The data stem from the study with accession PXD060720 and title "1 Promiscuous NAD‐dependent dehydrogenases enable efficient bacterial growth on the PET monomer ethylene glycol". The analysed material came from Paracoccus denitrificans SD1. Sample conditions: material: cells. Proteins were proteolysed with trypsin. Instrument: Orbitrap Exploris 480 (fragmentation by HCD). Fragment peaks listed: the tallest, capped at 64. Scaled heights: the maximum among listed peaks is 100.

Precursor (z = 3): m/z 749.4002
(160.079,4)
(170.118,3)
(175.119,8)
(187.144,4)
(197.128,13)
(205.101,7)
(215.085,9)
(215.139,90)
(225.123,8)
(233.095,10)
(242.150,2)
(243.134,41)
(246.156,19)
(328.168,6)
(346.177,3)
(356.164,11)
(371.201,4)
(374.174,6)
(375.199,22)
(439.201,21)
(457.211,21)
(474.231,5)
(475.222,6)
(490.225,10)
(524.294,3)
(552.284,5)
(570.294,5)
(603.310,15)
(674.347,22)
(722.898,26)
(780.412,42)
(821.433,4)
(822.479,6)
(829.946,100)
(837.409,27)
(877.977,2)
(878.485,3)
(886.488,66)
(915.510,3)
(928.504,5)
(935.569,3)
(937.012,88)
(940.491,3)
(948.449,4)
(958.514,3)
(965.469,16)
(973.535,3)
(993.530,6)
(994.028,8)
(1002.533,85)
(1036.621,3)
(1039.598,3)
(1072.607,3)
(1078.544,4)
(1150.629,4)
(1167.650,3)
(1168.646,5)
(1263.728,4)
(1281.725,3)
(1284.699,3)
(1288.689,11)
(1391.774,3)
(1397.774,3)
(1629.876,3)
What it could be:
#1 EIMTLVDRPLIQYAIDEAR - 0.99
PTMs: none
Molecular formula: C99H164N26O31S
Calculated monoisotopic mass: 2245.1777 Da
Share of listed intensity explained: 89%
Bond coverage: 16 of 18
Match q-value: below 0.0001
Protein's organism: Paracoccus denitrificans
Observed mass: 2245.179 Da
Residues whose order the peaks leave open: E1-I2, P9-L10
Fragment matches: y14^2 at 829.946 | a2 at 215.139 | y16^2 at 937.012 | y17^2 at 1002.533 | y15^2 at 886.488 | y13^2 at 780.412 | b2 at 243.134 | y7 at 837.409 | y12^2 at 722.898 | y6 at 674.347 | y3 at 375.199 | b4-18 at 457.211 | y2 at 246.156 | y8 at 965.469 | y5 at 603.310 | b3-18 at 356.164 | y11 at 1288.689 | y4 at 490.225 | internal MT at 233.095 | internal MT-18 at 215.085 | b2-18 at 225.123 | y1 at 175.119 | y17-17^2 at 994.028 | internal MT-28 at 205.101 | b3 at 374.174 | b4 at 475.222 | y17-18^2 at 993.530 | b5-18 at 570.294 | y16-17^2 at 928.504 | b10 at 1168.646 | y8-18^2 at 474.231 | b10-18 at 1150.629 | y8-17 at 948.449 | internal VDR at 371.201 | y14-17^2 at 821.433 | y9 at 1078.544 | b11 at 1281.725 | a3 at 346.177 | y15-17^2 isotope at 878.485 | b12-18 at 1391.774 | b8-18 at 940.491 | y15-17^2 at 877.977 | internal IQ at 242.150